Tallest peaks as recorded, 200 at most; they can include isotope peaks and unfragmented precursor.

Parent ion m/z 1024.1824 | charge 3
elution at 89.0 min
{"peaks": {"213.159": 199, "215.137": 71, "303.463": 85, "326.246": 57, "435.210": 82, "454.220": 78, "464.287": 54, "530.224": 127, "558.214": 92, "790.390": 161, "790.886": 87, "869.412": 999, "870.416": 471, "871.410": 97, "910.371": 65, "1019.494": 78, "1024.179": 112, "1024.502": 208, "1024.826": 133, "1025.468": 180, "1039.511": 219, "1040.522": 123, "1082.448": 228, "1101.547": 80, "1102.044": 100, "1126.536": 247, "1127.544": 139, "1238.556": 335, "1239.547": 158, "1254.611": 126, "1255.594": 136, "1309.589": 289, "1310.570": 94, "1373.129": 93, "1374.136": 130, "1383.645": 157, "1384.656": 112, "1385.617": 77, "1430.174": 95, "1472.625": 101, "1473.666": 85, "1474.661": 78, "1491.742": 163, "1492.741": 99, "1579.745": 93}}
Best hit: LVLTADEKGKDYGTPVEQSGIPAEYSFR (confidence 0.90)
PTMs: none
Calculated mass: 3069.5295 Da
Backbone bonds with an ion: 8 of 27
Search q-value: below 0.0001
Protein match: Hydroquinone-specific extradiol dioxygenase (BATR1942_04115, A0ABN3Z886)
Residues: 126-153
Species: Bacillus atrophaeus
Residues whose order the peaks leave open: L1-V2, T4-T14, P15-V16, G20-I21, P22-R28
Identified fragments: y7+ (869.412); y7+ M+1 (870.416); y10+ (1126.536); y9+ (1039.511); b2+ (213.159); b14+ (1491.742); y14++ (790.390); y12+ (1383.645); y10+ M+1 (1127.544); y11+ (1254.611); y9+ M+1 (1040.522); precursor+++ (1024.179); y12+ M+1 (1384.656); b21++ M+1 (1102.044); b14+ M+1 (1492.741); y14+ (1579.745); y25++ (1373.129); y14++ M+1 (790.886); y7++ (435.210); b21++ (1101.547); int(LT) (215.137); b3+ (326.246)

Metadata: Sample: Bacillus atrophaeus ATCC 9372. Sample conditions: strain: ATCC 9372; material: spores; extract: SDS-PAGE single band, trypsin digest. Enzyme: trypsin. The measurements were made on Q Exactive HF.